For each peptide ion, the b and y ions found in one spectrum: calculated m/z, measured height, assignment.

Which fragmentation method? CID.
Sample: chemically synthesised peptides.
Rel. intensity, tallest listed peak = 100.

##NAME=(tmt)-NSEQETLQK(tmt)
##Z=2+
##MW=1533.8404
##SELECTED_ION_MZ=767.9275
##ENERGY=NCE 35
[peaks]
344.21 : 32 b1+,
359.74 : 2 y4++,
376.28 : 86 y1+,
431.25 : 29 b2+,
488.29 : 3 y6++,
504.33 : 69 y2+,
552.81 : 4 y7++,
560.29 : 43 b3+,
596.32 : 7 y8++,
617.42 : 29 y3+,
688.35 : 37 b4+,
718.47 : 97 y4+,
817.39 : 100 b5+,
847.51 : 46 y5+,
918.44 : 43 b6+,
975.57 : 66 y6+,
1031.52 : 67 b7+,
1104.61 : 19 y7+,
1159.58 : 68 b8+,
1191.64 : 58 y8+

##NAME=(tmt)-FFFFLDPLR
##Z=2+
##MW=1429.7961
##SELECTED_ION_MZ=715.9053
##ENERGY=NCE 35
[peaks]
377.24 : 3 b1+,
385.26 : 74 y3+,
524.31 : 3 b2+,
671.38 : 4 b3+,
760.44 : 1 y6+,
818.44 : 3 b4+,
907.50 : 2 y7+,
931.53 : 3 b5+,
1046.55 : 100 b6+,
1054.57 : 5 y8+,
1256.69 : 3 b8+

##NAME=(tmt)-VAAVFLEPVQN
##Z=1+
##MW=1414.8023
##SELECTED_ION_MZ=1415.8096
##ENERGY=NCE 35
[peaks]
400.28 : 2 b2+,
457.24 : 1 y4+,
471.31 : 13 b3+,
570.38 : 25 b4+,
717.45 : 31 b5+,
830.53 : 36 b6+,
959.58 : 100 b7+,
1056.63 : 4 b8+,
1155.70 : 11 b9+,
1283.76 : 10 b10+

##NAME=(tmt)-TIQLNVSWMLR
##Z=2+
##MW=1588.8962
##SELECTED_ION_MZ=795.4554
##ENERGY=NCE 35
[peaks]
288.20 : 6 y2+,
331.22 : 52 b1+,
419.24 : 13 y3+,
444.30 : 46 b2+,
572.36 : 97 b3+,
573.81 : 23 y9++,
605.32 : 28 y4+,
630.35 : 4 y10++,
685.44 : 57 b4+,
692.35 : 52 y5+,
799.49 : 57 b5+,
898.56 : 71 b6+,
905.47 : 71 y7+,
985.59 : 71 b7+,
1018.55 : 87 y8+,
1146.61 : 100 y9+,
1171.67 : 28 b8+,
1259.69 : 81 y10+,
1302.71 : 30 b9+,
1415.79 : 43 b10+

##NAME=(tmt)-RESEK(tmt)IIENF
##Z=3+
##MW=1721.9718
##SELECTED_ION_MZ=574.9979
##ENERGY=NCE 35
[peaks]
258.16 : 7 b2++,
280.13 : 14 y2+,
366.20 : 14 b4++,
496.80 : 14 y6++,
522.26 : 7 y4+,
544.83 : 36 b5++,
561.32 : 7 y7++,
601.37 : 43 b6++,
602.35 : 29 b3+,
635.34 : 14 y5+,
657.91 : 43 b7++,
722.43 : 64 b8++,
731.39 : 14 b4+,
779.45 : 100 b9++

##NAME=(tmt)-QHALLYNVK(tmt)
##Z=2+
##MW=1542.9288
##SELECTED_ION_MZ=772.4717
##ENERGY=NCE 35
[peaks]
340.21 : 3 b4++,
358.23 : 48 b1+,
376.28 : 58 y1+,
433.27 : 4 y5++,
475.34 : 25 y2+,
478.28 : 1 b6++,
489.81 : 1 y6++,
495.29 : 42 b2+,
525.33 : 3 y7++,
535.30 : 8 b7++,
566.32 : 72 b3+,
584.84 : 6 b8++,
589.39 : 50 y3+,
593.86 : 23 y8++,
679.41 : 87 b4+,
752.45 : 100 y4+,
792.49 : 64 b5+,
865.53 : 75 y5+,
955.56 : 31 b6+,
978.62 : 75 y6+,
1049.66 : 55 y7+,
1069.60 : 22 b7+,
1168.67 : 37 b8+,
1186.71 : 74 y8+

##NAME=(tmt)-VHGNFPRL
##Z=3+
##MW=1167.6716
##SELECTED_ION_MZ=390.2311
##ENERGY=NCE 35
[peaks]
132.10 : 4 y1+,
144.61 : 2 y2++,
193.13 : 2 y3++,
233.65 : 65 b2++,
262.16 : 31 b3++,
266.67 : 7 y4++,
288.20 : 4 y2+,
319.18 : 100 b4++,
323.69 : 7 y5++,
329.24 : 37 b1+,
352.20 : 9 y6++,
385.26 : 84 y3+,
392.72 : 1 b5++,
420.73 : 4 y7++,
441.25 : 2 b6++,
466.30 : 44 b2+,
519.30 : 8 b7++,
523.32 : 7 b3+,
532.32 : 49 y4+,
637.36 : 8 b4+,
646.37 : 19 y5+,
703.39 : 29 y6+,
784.43 : 1 b5+

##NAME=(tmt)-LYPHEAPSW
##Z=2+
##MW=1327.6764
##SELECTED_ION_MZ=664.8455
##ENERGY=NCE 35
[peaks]
205.10 : 4 y1+,
292.13 : 12 y2+,
343.25 : 4 b1+,
370.72 : 5 b4++,
389.18 : 45 y3+,
435.24 : 18 b5++,
460.22 : 16 y4+,
470.76 : 39 b6++,
493.72 : 2 y8++,
506.32 : 17 b2+,
519.28 : 18 b7++,
562.80 : 43 b8++,
589.26 : 4 y5+,
603.37 : 7 b3+,
726.32 : 3 y6+,
740.43 : 13 b4+,
823.37 : 4 y7+,
869.47 : 26 b5+,
940.51 : 100 b6+,
986.44 : 6 y8+,
1124.59 : 1 b8+

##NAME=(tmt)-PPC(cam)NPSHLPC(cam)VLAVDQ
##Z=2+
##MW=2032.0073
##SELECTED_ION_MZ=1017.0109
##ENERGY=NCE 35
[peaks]
545.29 : 2 y5+,
566.79 : 9 b8++,
584.31 : 2 b3+,
615.32 : 1 b9++,
644.36 : 1 y6+,
668.34 : 1 y12++,
695.33 : 8 b10++,
698.35 : 12 b4+,
725.36 : 2 y13++,
744.87 : 28 b11++,
795.40 : 4 b5+,
801.41 : 55 b12++,
804.39 : 1 y7+,
805.38 : 2 y14++,
836.93 : 100 b13++,
853.90 : 2 y15++,
882.43 : 10 b6+,
886.46 : 54 b14++,
901.44 : 28 y8+,
943.98 : 85 b15++,
1019.49 : 12 b7+,
1132.58 : 94 b8+,
1151.59 : 3 y10+,
1229.63 : 1 b9+,
1335.67 : 3 y12+,
1389.66 : 1 b10+,
1488.73 : 5 b11+,
1601.81 : 1 b12+

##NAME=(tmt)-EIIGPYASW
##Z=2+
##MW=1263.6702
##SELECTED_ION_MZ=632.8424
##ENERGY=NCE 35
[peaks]
205.10 : 25 y1+,
292.13 : 49 y2+,
359.21 : 3 b1+,
363.17 : 8 y3+,
472.30 : 29 b2+,
585.38 : 92 b3+,
623.28 : 8 y5+,
642.40 : 19 b4+,
680.30 : 69 y6+,
739.46 : 2 b5+,
793.39 : 22 y7+,
902.52 : 34 b6+,
906.47 : 2 y8+,
973.56 : 100 b7+,
1060.59 : 92 b8+

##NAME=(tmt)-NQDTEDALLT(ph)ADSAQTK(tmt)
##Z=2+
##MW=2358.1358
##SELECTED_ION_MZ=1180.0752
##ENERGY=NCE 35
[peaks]
344.21 : 1 b1+,
376.28 : 12 y1+,
472.27 : 6 b2+,
477.32 : 7 y2+,
587.30 : 42 b3+,
605.38 : 8 y3+,
676.42 : 6 y4+,
678.85 : 1 y10++,
688.35 : 4 b4+,
763.45 : 75 y5+,
817.39 : 17 b5+,
836.41 : 2 y13++,
878.48 : 22 y6+,
886.93 : 2 y14++,
932.42 : 100 b6+,
944.44 : 2 y15++,
949.52 : 56 y7+,
1003.45 : 19 b7+,
1008.47 : 15 y16++,
1116.54 : 79 b8+,
1229.62 : 29 b9+,
1243.61 : 4 y9+,
1356.70 : 5 y10+,
1410.64 : 2 b10+,
1427.73 : 35 y11+,
1481.67 : 4 b11+,
1542.76 : 5 y12+,
1596.70 : 19 b12+,
1683.73 : 1 b13+,
1754.77 : 2 b14+,
1772.85 : 12 y14+,
1887.88 : 2 y15+

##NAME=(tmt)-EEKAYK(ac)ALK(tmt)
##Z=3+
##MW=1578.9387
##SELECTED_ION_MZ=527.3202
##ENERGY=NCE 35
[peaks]
245.18 : 1 y2++,
280.70 : 1 y3++,
308.68 : 2 b3++,
344.20 : 2 b4++,
359.21 : 1 b1+,
365.75 : 30 y4++,
376.28 : 78 y1+,
425.73 : 17 b5++,
447.29 : 29 y5++,
482.81 : 3 y6++,
488.26 : 8 b2+,
489.36 : 75 y2+,
510.78 : 50 b6++,
546.30 : 30 b7++,
546.85 : 27 y7++,
560.40 : 100 y3+,
602.84 : 49 b8++,
616.35 : 9 b3+,
687.39 : 14 b4+,
730.50 : 29 y4+,
850.45 : 26 b5+,
893.57 : 2 y5+

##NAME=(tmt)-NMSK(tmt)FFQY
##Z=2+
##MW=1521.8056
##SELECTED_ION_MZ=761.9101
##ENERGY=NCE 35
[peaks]
310.14 : 1 y2+,
344.21 : 13 b1+,
460.28 : 17 b4++,
475.25 : 7 b2+,
533.81 : 33 b5++,
562.29 : 6 b3+,
607.34 : 65 b6++,
671.37 : 100 b7++,
919.54 : 5 b4+,
961.53 : 6 y5+,
1048.57 : 15 y6+,
1066.61 : 6 b5+,
1179.61 : 11 y7+,
1213.68 : 7 b6+